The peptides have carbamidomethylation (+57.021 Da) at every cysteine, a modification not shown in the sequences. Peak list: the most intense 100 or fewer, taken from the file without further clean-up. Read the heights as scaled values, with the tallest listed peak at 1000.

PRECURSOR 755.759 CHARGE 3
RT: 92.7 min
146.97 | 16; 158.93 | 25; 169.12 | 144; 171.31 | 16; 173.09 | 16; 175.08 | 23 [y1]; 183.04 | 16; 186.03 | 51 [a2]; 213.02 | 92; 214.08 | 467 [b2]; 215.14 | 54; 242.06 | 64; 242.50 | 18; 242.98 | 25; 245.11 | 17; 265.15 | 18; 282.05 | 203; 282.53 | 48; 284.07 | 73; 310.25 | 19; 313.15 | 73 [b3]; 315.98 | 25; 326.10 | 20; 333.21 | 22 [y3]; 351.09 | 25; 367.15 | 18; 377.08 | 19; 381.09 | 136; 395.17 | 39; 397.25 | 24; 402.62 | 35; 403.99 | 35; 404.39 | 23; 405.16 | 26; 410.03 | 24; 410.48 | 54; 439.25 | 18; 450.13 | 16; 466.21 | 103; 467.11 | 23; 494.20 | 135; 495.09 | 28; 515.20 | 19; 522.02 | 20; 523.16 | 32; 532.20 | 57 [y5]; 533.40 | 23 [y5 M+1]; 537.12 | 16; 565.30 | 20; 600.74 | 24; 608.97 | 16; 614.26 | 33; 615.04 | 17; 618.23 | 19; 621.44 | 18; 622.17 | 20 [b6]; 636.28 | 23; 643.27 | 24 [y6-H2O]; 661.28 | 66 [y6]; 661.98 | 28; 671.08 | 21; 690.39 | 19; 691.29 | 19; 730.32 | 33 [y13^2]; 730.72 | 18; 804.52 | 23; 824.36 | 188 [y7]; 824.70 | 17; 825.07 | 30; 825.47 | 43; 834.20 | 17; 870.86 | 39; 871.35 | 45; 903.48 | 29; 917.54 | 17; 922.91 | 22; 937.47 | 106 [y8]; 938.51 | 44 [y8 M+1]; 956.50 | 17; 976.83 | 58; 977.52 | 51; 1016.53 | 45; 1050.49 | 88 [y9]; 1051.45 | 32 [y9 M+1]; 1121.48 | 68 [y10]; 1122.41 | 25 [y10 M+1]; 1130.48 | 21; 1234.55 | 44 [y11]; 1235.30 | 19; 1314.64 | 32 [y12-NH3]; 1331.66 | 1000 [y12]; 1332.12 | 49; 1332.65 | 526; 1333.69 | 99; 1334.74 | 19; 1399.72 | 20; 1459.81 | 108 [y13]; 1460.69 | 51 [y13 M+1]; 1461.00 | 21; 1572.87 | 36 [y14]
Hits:
1) (carb)-AVVPDPALKPLALLYEQAASR: probable, 90%
Modifications: carbamylation on the N-terminus
Formula: C103H169N27O30
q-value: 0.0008
Neutral mass: 2264.255 Da

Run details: The digesting enzyme was trypsin. The data were collected using HCD fragmentation. Fragment masses are of low resolution, good to about 0.5 m/z.